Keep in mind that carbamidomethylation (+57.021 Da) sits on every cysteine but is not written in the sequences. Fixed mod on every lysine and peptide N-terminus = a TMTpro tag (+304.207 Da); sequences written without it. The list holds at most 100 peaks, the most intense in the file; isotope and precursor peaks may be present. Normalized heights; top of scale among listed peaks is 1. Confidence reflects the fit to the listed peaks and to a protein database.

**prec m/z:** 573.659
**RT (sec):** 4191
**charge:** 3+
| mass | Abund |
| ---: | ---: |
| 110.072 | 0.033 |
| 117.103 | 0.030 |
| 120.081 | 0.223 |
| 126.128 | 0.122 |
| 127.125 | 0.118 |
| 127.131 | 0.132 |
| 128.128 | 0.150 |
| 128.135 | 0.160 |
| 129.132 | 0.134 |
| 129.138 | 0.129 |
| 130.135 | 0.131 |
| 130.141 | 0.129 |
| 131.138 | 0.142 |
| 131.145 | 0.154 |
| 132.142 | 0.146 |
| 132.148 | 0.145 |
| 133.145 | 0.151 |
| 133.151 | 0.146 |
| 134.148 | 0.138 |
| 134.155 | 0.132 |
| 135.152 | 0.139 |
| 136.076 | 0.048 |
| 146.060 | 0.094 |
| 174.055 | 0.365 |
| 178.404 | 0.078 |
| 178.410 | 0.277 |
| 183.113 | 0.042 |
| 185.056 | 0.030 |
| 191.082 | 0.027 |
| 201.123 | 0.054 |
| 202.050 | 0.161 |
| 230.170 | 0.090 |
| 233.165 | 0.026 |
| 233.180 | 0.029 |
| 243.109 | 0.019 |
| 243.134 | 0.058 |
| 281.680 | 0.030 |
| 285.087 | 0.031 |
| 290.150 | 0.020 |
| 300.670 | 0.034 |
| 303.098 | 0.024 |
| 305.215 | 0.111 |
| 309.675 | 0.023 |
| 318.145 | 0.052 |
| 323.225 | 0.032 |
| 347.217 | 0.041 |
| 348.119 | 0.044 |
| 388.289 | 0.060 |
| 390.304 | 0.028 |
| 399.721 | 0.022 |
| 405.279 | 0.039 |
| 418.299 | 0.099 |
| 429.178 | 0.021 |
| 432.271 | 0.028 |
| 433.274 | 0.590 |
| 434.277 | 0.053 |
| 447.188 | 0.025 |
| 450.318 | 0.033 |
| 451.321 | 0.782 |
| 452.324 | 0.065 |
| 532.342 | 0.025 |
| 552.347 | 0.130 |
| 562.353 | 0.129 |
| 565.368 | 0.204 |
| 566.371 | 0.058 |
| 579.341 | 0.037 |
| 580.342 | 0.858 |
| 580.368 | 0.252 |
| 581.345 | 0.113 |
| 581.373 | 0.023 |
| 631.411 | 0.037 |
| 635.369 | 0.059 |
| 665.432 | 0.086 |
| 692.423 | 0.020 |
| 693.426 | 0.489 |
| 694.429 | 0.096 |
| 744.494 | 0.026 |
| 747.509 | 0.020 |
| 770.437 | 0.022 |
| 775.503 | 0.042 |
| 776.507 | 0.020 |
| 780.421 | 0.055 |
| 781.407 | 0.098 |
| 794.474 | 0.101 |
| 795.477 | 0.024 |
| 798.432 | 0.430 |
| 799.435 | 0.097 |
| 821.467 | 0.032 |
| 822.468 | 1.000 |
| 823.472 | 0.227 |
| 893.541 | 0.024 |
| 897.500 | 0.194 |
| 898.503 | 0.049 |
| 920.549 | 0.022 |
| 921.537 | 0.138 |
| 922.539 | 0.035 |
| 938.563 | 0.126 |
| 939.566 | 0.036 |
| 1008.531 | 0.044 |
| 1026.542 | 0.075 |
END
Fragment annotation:
451.321,y(1) +K
580.368,y(2) +E
798.432,y(3) +W[Dioxidation]
399.721,y(3)(2+)
897.500,y(4) +V
1026.542,y(5) +E
433.274,b(1) +Q
580.342,b(2) +F
693.426,b(3) +L
822.468,b(4) +E
921.537,b(5) +V
562.353,y(2)-18
281.680,y(2)-18(2+)
780.421,y(3)-18
781.407,y(3)-17
1008.531,y(5)-18
405.279,a(1)
552.347,a(2)
665.432,a(3)
794.474,a(4)
893.541,a(5)
243.134,internal-LE
290.150,internal-VW[Dioxidation]-28
318.145,internal-VW[Dioxidation]
348.119,internal-W[Dioxidation]E
429.178,internal-EVW[Dioxidation]-18
447.188,internal-EVW[Dioxidation]
120.081,imm(F)
305.215,whole tag
126.128,reporter ion
127.125,reporter ion
127.131,reporter ion
128.128,reporter ion
128.135,reporter ion
129.132,reporter ion
129.138,reporter ion
130.135,reporter ion
130.141,reporter ion
131.138,reporter ion
131.145,reporter ion
132.142,reporter ion
132.148,reporter ion
133.145,reporter ion
133.151,reporter ion
134.148,reporter ion
134.155,reporter ion
135.152,reporter ion
434.277,b(1) iso1
452.324,y(1) iso1
581.345,b(2) iso1
581.373,y(2) iso1
694.429,b(3) iso1
795.477,a(4) iso1
799.435,y(3) iso1
823.472,b(4) iso1
898.503,y(4) iso1
922.539,b(5) iso1
Putative peptide: QFLEVW[Dioxidation]EK, 90%
Modified residues: dioxidation on W6; Molecular formula: C68[13C]14H125N13[15N]4O22; Calculated mass: 1717.9536 Da; Explained intensity: 78%; Backbone bonds with an ion: 7 of 7; Source protein: Acylamino-acid-releasing enzyme (APEH, P13798); Protein positions: 119-126; Order not fixed by the main ion series: none

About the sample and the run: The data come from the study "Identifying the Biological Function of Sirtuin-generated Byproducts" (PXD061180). Sample organism: Homo sapiens. Sample details: strain: HCT116; material: cell lysate; extract: soluble fraction after 48-58 °C heat gradient; multiplexed treatments: water control, O-acetyl-ADP-ribose, ADP-ribose, nicotinamide, NAD, AMP (1 mM each). enzyme=trypsin. Mass spectrometer Orbitrap Fusion Lumos, fragmentation HCD.